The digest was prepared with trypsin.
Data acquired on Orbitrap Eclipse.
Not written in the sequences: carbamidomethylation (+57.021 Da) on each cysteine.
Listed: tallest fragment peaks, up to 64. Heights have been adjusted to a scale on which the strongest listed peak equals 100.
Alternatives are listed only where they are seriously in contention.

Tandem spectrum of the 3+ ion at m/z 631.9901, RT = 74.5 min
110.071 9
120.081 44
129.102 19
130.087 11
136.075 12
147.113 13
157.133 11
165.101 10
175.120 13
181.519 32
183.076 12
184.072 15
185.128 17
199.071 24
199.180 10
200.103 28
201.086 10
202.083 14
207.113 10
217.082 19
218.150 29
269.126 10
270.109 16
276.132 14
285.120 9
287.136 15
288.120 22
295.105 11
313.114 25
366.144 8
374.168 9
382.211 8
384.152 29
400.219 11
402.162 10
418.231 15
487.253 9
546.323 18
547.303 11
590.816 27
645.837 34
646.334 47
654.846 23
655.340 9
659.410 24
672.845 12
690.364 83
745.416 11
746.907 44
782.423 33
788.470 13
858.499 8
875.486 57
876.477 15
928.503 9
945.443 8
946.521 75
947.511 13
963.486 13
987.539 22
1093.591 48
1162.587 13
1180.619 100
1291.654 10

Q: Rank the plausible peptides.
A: GGSEALAQSFASELKAEAK
Confidence: secure, 99%

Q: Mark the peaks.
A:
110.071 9 unassigned
120.081 44 Imm-F
129.102 19 y1-H2O
130.087 11 y1-NH3
136.075 12 unassigned
147.113 13 y1
157.133 11 internal AL-CO
165.101 10 unassigned
175.120 13 unassigned
181.519 32 unassigned
183.076 12 internal EA-H2O
184.072 15 b3-H2O
185.128 17 internal AL
199.071 24 internal SE-H2O
199.180 10 unassigned
200.103 28 internal AQ
201.086 10 internal EA
202.083 14 b3
207.113 10 unassigned
217.082 19 internal SE
218.150 29 y2
269.126 10 internal AQS-H2O
270.109 16 internal SEA-H2O
276.132 14 unassigned
285.120 9 unassigned
287.136 15 internal AQS
288.120 22 internal SEA
295.105 11 unassigned
313.114 25 b4-H2O
366.144 8 unassigned
374.168 9 a5
382.211 8 unassigned
384.152 29 b5-H2O
400.219 11 y4-H2O
402.162 10 b5
418.231 15 y4
487.253 9 unassigned
546.323 18 y5
547.303 11 y10 2+
590.816 27 y11 2+
645.837 34 y12-H2O 2+
646.334 47 y12-NH3 2+
654.846 23 y12 2+
655.340 9 unassigned
659.410 24 y6
672.845 12 unassigned
690.364 83 y13 2+
745.416 11 unassigned
746.907 44 y14 2+
782.423 33 y15 2+
788.470 13 unassigned
858.499 8 unassigned
875.486 57 y8
876.477 15 unassigned
928.503 9 y9-H2O
945.443 8 unassigned
946.521 75 y9
947.511 13 unassigned
963.486 13 unassigned
987.539 22 unassigned
1093.591 48 y10
1162.587 13 unassigned
1180.619 100 y11
1291.654 10 y12-NH3

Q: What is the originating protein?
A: Trichohyalin (TGME49_225200, S8EXC3), residues 534 to 552.

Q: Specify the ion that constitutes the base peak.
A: m/z 1180.619 is labelled y11, which refers to the last 11 residues (SFASELKAEAK), charge 1+.

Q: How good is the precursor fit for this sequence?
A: A theoretical m/z of 631.9899 puts the error at +0.3 ppm.

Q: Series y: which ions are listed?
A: y1, y2, y4, y5, y6, y8, y9, y10, y11, y12, y13, y14 and y15.